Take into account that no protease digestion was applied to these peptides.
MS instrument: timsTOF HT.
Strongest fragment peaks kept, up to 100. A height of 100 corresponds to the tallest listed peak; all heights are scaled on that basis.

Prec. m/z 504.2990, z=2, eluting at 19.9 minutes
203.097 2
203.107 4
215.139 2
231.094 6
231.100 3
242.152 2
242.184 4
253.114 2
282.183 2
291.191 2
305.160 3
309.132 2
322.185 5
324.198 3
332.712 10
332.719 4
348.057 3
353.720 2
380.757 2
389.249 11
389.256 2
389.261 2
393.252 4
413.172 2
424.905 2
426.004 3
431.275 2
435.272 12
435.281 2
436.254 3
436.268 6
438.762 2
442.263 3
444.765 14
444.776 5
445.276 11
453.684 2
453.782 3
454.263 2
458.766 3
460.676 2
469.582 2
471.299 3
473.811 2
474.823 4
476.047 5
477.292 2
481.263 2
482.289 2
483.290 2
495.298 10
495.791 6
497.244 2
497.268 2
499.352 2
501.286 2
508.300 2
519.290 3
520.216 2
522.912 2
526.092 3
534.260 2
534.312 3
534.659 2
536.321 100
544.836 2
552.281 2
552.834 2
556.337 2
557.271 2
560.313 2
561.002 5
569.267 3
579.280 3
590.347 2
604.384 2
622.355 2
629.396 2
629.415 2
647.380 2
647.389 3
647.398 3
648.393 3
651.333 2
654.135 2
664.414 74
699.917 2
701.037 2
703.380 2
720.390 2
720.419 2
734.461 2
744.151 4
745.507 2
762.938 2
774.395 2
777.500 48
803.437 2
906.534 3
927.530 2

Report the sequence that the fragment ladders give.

The neutral mass is 1006.583 Da for the 2+ precursor at m/z 504.2990.

Here is the y series, read from the C-terminus and starting from water plus a proton (19.018):
y2 322.185: +303.167 = possibly F + R
y3 435.272: +113.087 = L/I
y4 536.321: +101.049 = T
y5 664.414: +128.093 = K
y6 777.500: +113.086 = L/I
y7 906.534: +129.034 = E
Delta mass, final y ion to intact peptide (MH+): 101.06 = T

Putting the steps together: TELKTL[gap 303.167]. This is not a full sequence. L stands for leucine or isoleucine, which have the same mass.

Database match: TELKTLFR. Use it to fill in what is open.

303.167 Da is FR, whose residues add up to 303.170.
Its calculated mass is 1006.581 Da, and the precursor gives 1006.583.

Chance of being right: 99%
Fragment ions:
* 215.14 = int TL
* 231.10 = b2
* 305.16 = y2-NH3
* 322.19 = y2
* 324.20 = y5-NH3++
* 332.71 = y5++
* 389.26 = y6++
* 435.27 = y3
* 444.77 = y7-H2O++
* 453.78 = y7++
* 454.26 = b4-H2O
* 495.30 = precursor-H2O++
* 495.79 = precursor-NH3++
* 519.29 = y4-NH3
* 536.32 = y4
* 647.39 = y5-NH3
* 664.41 = y5
* 777.50 = y6
* 906.53 = y7